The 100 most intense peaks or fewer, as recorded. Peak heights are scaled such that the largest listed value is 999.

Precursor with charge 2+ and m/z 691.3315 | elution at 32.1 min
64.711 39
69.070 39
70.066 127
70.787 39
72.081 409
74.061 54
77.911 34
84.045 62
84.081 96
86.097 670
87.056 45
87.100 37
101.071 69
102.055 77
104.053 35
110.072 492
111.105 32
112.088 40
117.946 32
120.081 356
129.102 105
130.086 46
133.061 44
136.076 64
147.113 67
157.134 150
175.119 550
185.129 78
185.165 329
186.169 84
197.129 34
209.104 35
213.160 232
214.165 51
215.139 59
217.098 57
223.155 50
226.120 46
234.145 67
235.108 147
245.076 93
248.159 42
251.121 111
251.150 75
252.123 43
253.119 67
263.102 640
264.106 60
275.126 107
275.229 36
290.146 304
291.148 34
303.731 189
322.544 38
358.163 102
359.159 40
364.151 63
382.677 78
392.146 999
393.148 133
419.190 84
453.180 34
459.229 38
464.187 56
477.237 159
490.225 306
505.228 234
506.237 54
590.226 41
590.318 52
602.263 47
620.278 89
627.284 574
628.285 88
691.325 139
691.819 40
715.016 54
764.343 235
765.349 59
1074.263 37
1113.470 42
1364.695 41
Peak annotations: imm. E-H2O at 84.045; imm. L/I at 86.097; imm. L/I iso1 at 87.100; imm. E at 102.055; imm. H at 110.072; imm. R-NH3 at 112.088; imm. F at 120.081; y1+ at 175.119; internal-HA at 209.104; internal-IH-CO at 223.155; a2+ at 235.108; internal-DE at 245.076; internal-IH at 251.150; b2+ at 263.102; b2+ iso1 at 264.106; internal-HH at 275.126; y2+ at 290.146; y2+ iso1 at 291.148; internal-DEI at 358.163; a3+ at 364.151; y6++ at 382.677; b3+ at 392.146; b3+ iso1 at 393.148; y3+ at 419.190; a4+ at 477.237; y4+ at 490.225; b4+ at 505.228; y5+ at 627.284; y5+ iso1 at 628.285; prec++ at 691.325; y6+ at 764.343; y6+ iso1 at 765.349
Interpretation: FDEIIHHAEDR (almost certain, 99%)
Modified residues: none; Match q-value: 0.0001; Organism: Fructobacillus tropaeoli; Precursor neutral mass: 1380.648 Da

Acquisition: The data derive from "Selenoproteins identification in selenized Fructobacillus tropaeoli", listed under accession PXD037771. The sample was prepared from Fructobacillus tropaeoli. Conditions of this sample: strain: CRL 2034; material: cell-free extract; medium: MRSf; time: 24 h growth; extract: size-exclusion chromatography selenium peak fraction, trypsin digest. The digest was prepared with trypsin. Setup: Q Exactive HF, HCD.